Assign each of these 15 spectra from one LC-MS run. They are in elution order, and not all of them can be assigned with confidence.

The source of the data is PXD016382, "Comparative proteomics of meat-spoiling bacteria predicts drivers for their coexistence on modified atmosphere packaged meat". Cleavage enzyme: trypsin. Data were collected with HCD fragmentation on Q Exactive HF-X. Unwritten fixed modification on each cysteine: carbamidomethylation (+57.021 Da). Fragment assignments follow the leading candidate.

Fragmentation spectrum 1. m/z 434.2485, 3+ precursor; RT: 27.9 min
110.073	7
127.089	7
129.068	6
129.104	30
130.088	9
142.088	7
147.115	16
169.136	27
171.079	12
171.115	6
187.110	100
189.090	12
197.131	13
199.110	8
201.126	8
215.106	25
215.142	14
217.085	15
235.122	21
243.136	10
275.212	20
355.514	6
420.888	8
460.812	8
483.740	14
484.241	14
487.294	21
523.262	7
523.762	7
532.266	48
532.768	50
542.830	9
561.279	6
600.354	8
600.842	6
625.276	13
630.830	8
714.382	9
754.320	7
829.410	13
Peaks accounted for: 187.110 is y_3-NH3 2+; 129.104 is y_1-H2O; 487.294 is y_4; 275.212 is y_2; 147.115 is y_1; 217.085 is b_2; 189.090 is a_2; 542.830 is y_9 2+; 130.088 is y_1-NH3
Candidate sequences:
  TDLENKLPDKK | 0.90
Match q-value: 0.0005

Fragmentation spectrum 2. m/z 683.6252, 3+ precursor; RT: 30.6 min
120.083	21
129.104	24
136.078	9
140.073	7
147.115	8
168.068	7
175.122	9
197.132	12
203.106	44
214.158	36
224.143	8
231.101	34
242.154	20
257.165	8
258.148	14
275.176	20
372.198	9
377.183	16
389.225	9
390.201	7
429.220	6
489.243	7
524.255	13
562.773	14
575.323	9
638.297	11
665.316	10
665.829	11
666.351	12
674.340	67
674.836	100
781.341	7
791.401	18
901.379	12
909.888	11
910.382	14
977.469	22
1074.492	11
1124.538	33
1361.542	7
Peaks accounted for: 203.106 is a_2; 231.101 is b_2; 120.083 is imm. F; 377.183 is y_3; 910.382 is y_15 2+ isotope; 524.255 is y_4; 901.379 is y_15-NH3 2+; 909.888 is y_15 2+; 638.297 is y_5; 175.122 is y_1; 136.078 is imm. Y; 1361.542 is y_11
Candidate sequences:
  TEEEAKSEYDDNNFSDR | 0.90
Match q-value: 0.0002 | Protein: ATP-dependent zinc metalloprotease FtsH (ftsH, A0A4R9CGJ7)
Probably mixed in: QLFGESEGKDQK, 2+, precursor 683.35. Ions: 147.115 is y_1; 242.154 is b_2; 275.176 is y_2; 389.225 is b_3; 575.323 is y_5; 791.401 is y_7; 977.469 is y_9; 1124.538 is y_10

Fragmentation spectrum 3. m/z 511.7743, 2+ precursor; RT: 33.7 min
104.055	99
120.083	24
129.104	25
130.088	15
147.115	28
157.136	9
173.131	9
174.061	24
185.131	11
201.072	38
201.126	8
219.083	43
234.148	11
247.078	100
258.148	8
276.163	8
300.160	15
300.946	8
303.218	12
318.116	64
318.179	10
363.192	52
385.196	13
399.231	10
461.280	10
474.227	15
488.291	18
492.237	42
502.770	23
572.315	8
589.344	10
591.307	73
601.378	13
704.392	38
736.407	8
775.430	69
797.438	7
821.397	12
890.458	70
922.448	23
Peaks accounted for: 147.115 is y_1; 120.083 is imm. F; 502.770 is precursor-H2O 2+; 130.088 is y_1-NH3; 234.148 is y_2; 461.280 is y_4; 572.315 is y_5-NH3; 736.407 is y_6
Candidate sequences:
  QSAFQNLSK | 0.90
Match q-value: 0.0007 | Protein: Oligopeptidase F (pepF, A0AAW8RD62)

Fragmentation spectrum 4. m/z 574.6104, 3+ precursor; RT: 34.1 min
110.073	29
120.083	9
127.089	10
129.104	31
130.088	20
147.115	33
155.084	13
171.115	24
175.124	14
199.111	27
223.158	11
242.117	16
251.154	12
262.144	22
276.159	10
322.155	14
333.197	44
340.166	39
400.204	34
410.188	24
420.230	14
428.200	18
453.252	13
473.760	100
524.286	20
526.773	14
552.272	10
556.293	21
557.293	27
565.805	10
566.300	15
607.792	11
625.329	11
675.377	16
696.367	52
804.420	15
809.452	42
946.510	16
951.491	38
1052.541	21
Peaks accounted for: 110.073 is imm. H; 607.792 is y_11-NH3 2+; 552.272 is y_10 2+; 120.083 is imm. F
Candidate sequences:
  M(ox)TELQGTSGFEHNVR | 0.60

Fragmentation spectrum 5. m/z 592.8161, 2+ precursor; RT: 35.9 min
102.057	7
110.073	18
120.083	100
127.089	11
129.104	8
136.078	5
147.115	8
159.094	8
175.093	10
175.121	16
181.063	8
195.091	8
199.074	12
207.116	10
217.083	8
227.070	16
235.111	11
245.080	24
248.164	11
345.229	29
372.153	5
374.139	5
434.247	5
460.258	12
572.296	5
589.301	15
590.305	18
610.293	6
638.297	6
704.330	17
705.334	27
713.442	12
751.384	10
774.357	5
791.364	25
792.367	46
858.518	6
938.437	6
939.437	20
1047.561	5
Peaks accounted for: 110.073 is imm. H; 248.164 is y_2; 751.384 is b_7; 159.094 is imm. W; 147.115 is y_1; 195.091 is b_2; 129.104 is y_1-H2O; 638.297 is b_6; 1047.561 is y_9; 434.247 is y_3
Candidate sequences:
  HGQTDVLWTK | 0.90
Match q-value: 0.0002 | Protein: Alpha/beta hydrolase (MX635_10060, A0AAW8RAP7)
Probably mixed in: EDFSDEDGIR, 2+, precursor 591.76. Ions: 175.121 is y_1; 245.080 is b_2; 345.229 is y_3; 460.258 is y_4; 589.301 is y_5; 704.330 is y_6; 791.364 is y_7; 938.437 is y_8

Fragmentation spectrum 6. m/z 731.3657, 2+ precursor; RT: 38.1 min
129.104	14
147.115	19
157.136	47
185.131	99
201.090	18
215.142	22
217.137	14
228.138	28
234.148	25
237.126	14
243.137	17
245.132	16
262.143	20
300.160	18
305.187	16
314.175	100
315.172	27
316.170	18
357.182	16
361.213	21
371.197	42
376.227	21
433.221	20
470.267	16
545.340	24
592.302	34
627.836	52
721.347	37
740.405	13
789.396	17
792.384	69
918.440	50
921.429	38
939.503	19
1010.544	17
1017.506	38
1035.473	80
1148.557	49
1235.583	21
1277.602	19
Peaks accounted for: 314.175 is b_3; 185.131 is b_2; 1035.473 is y_10; 792.384 is y_8; 1148.557 is y_11; 157.136 is a_2; 921.429 is y_9; 721.347 is y_7; 592.302 is y_6; 234.148 is y_2; 215.142 is EL-CO internal; 376.227 is y_4; 1277.602 is y_12; 147.115 is y_1; 201.090 is AE internal; 243.137 is EL internal; 305.187 is y_3; 357.182 is ELN internal; 129.104 is y_1-H2O
Candidate sequences:
  LAELNEAESEAASK | 0.99
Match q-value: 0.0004
Probably mixed in: LNSMVEENISGNR, 2+, precursor 731.86. Ions: 228.138 is b_2; 315.172 is b_3; 433.221 is y_4; 789.396 is y_7; 918.440 is y_8; 1017.506 is y_9; 1235.583 is y_11

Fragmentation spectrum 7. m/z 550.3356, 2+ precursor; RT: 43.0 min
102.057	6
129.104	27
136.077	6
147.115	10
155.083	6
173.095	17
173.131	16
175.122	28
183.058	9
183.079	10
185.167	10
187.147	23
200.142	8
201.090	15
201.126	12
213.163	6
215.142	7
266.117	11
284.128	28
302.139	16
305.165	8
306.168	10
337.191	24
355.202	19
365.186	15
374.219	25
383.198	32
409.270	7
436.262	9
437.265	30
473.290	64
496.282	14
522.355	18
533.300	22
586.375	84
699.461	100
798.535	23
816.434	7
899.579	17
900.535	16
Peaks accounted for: 699.461 is y_6; 586.375 is y_5; 473.290 is y_4; 383.198 is b_4-H2O; 284.128 is b_3-H2O; 175.122 is y_1; 374.219 is y_3; 798.535 is y_7; 173.095 is a_2; 899.579 is y_8; 302.139 is b_3; 173.131 is TV-CO internal; 201.090 is b_2; 496.282 is b_5-H2O; 201.126 is TV internal; 185.167 is VL-CO internal; 183.079 is b_2-H2O; 102.057 is a_1; 213.163 is VL internal
Candidate sequences:
  EATVLIVAQR | 0.99
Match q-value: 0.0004

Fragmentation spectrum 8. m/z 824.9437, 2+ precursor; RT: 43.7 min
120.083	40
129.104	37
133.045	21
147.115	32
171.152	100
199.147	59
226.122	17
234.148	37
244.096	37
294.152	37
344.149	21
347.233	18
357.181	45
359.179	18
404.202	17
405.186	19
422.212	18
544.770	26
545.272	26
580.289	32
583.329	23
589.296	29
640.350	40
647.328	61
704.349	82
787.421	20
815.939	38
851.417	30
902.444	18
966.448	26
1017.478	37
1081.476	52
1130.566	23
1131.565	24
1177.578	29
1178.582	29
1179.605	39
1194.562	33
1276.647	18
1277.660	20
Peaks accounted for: 357.181 is b_3; 120.083 is imm. F; 1179.605 is y_10; 815.939 is precursor-H2O 2+; 244.096 is b_2; 129.104 is y_1-H2O; 234.148 is y_2; 147.115 is y_1; 347.233 is y_3
Candidate sequences:
  ENLINDKEQAFLSK | 0.90
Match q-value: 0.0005 | Protein: DNA polymerase I (polA, A0AAW8R8W9)

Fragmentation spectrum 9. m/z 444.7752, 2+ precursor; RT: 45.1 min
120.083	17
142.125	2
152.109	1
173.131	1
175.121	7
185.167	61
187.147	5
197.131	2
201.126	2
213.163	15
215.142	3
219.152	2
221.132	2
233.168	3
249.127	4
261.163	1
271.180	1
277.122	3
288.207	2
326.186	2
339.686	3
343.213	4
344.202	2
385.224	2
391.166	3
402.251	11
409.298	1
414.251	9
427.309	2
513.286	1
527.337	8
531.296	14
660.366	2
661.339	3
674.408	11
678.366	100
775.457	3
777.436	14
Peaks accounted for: 120.083 is imm. F; 674.408 is y_6; 414.251 is y_4; 527.337 is y_5; 175.121 is y_1; 187.147 is a_2; 343.213 is y_3; 215.142 is b_2; 775.457 is y_7; 344.202 is b_3-H2O; 197.131 is b_2-H2O; 326.186 is y_3-NH3
Candidate sequences:
  LTFLAPAR | 0.99
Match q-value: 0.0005
Probably mixed in: LVFENLR, 2+, precursor 445.76. Ions: 213.163 is b_2; 288.207 is y_2; 402.251 is y_3; 531.296 is y_4; 678.366 is y_5; 777.436 is y_6

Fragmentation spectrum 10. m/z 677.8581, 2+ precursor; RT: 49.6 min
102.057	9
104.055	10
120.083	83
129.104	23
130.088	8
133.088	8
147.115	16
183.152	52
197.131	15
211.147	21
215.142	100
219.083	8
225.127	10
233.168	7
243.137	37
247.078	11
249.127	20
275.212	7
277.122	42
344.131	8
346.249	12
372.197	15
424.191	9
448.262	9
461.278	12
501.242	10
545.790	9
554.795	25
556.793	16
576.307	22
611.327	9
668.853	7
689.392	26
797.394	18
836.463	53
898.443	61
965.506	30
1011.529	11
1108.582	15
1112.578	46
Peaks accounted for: 215.142 is a_2; 120.083 is imm. F; 836.463 is y_7; 1112.578 is y_9; 277.122 is FE internal; 243.137 is b_2; 965.506 is y_8; 689.392 is y_6; 129.104 is y_1-H2O; 576.307 is y_5; 249.127 is FE-CO internal; 147.115 is y_1; 556.793 is y_9 2+; 372.197 is b_3-H2O; 346.249 is y_3; 461.278 is y_4; 225.127 is b_2-H2O; 501.242 is b_4-H2O; 424.191 is FEF internal; 102.057 is a_1; 130.088 is y_1-NH3; 275.212 is y_2; 668.853 is precursor-H2O 2+
Candidate sequences:
  EIFEFIDDAKK | 0.99
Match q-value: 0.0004
Probably mixed in: MDPITGEYGPFK, 2+, precursor 677.83. Ions: 247.078 is b_2; 344.131 is b_3; 448.262 is y_4; 611.327 is y_5; 797.394 is y_7; 898.443 is y_8; 1011.529 is y_9; 1108.582 is y_10

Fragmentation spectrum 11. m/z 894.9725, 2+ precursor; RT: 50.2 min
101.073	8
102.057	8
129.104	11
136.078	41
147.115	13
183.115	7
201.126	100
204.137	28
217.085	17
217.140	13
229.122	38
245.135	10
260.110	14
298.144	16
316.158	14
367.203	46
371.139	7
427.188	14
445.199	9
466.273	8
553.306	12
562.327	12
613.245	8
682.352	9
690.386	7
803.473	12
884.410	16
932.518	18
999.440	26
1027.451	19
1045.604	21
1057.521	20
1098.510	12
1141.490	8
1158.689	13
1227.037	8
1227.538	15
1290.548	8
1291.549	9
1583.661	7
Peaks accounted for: 1045.604 is y_9; 932.518 is y_8; 1158.689 is y_10; 147.115 is y_1; 803.473 is y_7; 562.327 is y_5; 129.104 is y_1-H2O; 101.073 is imm. Q; 613.245 is b_5-H2O; 102.057 is a_1; 690.386 is y_6
Candidate sequences:
  EMQNQLLELQSTVQK | 0.99
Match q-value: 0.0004

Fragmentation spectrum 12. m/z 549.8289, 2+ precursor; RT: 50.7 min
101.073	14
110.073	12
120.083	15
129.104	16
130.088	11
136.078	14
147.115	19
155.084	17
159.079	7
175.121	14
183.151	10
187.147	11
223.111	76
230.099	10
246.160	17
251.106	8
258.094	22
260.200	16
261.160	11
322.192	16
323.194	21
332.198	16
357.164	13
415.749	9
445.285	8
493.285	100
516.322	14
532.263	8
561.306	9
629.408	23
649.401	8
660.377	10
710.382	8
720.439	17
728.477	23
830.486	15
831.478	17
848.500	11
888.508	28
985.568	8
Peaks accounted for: 493.285 is y_10 2+; 888.508 is y_9; 728.477 is y_8; 629.408 is y_7; 147.115 is y_1; 332.198 is y_4; 129.104 is y_1-H2O; 516.322 is y_6; 357.164 is PCV internal; 261.160 is y_3; 130.088 is y_1-NH3; 183.151 is a_2; 985.568 is y_10; 445.285 is y_5
Candidate sequences:
  IPCVLAIAGGK | 0.99
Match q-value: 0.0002 | Protein: SorC family transcriptional regulator (CKN69_00540, A0A2R7ZY99)

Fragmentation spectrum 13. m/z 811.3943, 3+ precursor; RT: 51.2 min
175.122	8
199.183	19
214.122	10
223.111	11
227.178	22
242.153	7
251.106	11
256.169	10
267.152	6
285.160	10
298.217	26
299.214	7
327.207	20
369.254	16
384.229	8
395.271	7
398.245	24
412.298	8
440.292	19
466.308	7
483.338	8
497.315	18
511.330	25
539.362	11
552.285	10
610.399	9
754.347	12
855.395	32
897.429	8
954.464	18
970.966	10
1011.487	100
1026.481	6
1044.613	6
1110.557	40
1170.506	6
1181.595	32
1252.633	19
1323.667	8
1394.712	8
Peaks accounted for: 251.106 is b_2; 223.111 is a_2; 970.966 is y_17 2+; 897.429 is y_16 2+; 175.122 is y_1; 1026.481 is y_18-NH3 2+
Candidate sequences:
  SYIQFGTDLTSSEHDQTVTFR | 0.60

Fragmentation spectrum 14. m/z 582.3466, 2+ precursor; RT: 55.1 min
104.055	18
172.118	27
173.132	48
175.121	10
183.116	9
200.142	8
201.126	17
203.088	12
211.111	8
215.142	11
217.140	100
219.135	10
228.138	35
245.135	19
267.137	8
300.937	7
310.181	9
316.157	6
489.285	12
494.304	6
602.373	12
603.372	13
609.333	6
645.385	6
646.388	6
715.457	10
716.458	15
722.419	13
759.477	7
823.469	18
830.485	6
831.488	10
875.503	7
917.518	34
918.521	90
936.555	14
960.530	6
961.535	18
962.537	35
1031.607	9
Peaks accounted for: 228.138 is b_2; 823.469 is y_7; 936.555 is y_8; 722.419 is y_6; 310.181 is y_2; 211.111 is b_2-NH3; 200.142 is a_2; 494.304 is y_4; 609.333 is y_5
Candidate sequences:
  LNLTLDALYK | 0.99
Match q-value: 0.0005 | Protein: 4-diphosphocytidyl-2-C-methyl-D-erythritol kinase (ispE, A0AAW8R7V6)

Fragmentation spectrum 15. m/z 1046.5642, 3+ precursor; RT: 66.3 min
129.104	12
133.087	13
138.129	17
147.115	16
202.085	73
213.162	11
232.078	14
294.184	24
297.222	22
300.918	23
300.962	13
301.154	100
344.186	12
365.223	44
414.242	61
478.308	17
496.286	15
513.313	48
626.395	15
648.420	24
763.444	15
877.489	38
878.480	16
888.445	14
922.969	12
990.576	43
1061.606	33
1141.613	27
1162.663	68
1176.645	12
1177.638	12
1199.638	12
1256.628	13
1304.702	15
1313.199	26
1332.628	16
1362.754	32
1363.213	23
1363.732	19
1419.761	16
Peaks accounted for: 301.154 is b_3; 202.085 is b_2; 1162.663 is y_11; 414.242 is b_4; 513.313 is b_5; 365.223 is y_3; 990.576 is y_9; 877.489 is y_8; 1061.606 is y_10; 1141.613 is y_21 2+; 1313.199 is y_24 2+; 294.184 is y_2; 648.420 is y_6; 478.308 is y_4; 147.115 is y_1; 626.395 is b_6; 1304.702 is y_24-NH3 2+; 763.444 is y_7; 496.286 is b_5-NH3; 888.445 is b_16 2+; 1256.628 is y_23 2+; 129.104 is y_1-H2O; 922.969 is b_17-H2O 2+; 213.162 is VL internal
Candidate sequences:
  SNVLVLDDPTNHLDLESITALNDGLIAFK | 0.99
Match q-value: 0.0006